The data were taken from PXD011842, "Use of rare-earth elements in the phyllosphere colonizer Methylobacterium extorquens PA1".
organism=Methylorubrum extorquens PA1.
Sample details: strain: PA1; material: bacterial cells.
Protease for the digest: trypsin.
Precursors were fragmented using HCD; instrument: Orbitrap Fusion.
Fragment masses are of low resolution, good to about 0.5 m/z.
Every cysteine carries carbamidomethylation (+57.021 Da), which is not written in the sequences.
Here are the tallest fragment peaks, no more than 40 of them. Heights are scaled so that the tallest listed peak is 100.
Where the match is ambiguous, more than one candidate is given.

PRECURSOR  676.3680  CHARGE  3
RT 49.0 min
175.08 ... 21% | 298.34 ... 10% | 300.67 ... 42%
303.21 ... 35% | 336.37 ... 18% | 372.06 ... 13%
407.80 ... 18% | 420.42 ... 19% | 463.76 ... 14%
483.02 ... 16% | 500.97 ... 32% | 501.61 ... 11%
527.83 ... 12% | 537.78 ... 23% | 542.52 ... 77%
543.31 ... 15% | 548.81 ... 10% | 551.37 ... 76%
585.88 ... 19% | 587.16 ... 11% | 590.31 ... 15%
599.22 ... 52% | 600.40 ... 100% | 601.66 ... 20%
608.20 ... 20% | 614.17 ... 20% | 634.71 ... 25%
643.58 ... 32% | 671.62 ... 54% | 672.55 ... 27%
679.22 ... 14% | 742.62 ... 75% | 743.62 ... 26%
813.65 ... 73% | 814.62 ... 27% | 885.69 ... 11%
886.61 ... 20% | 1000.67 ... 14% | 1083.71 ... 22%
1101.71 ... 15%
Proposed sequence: AADRLSGTLDTLAAAPAEKR [99%]
PTMs: none
Elemental formula: C85H147N27O30
Theoretical neutral mass: 2026.0807 Da
Share of listed intensity explained: 78%
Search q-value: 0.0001
Measured neutral mass: 2026.082 Da
Order not shown by the fragments: A1-D10, P16-E18
Interpreted peaks: 175.08 y1+ +R, 303.21 y2+ +K, 600.40 y5+ +PAE, 300.67 y5++, 671.62 y6+ +A, 742.62 y7+ +A, 372.06 y7++, 813.65 y8+ +A, 1000.67 b10+, 500.97 b10++, 1101.71 b11+ +T, 551.37 b11++, 608.20 b12++ +L, 643.58 b13++ +A, 1083.71 b11-H2O+, 542.52 b11-H2O++, 599.22 b12-H2O++, 634.71 b13-H2O++, 336.37 b7++ or y6++, 679.22 y13++ or b14++, 885.69 b9+ or y17++, 672.55 y6+ M+1, 743.62 y7+ M+1, 814.62 y8+ M+1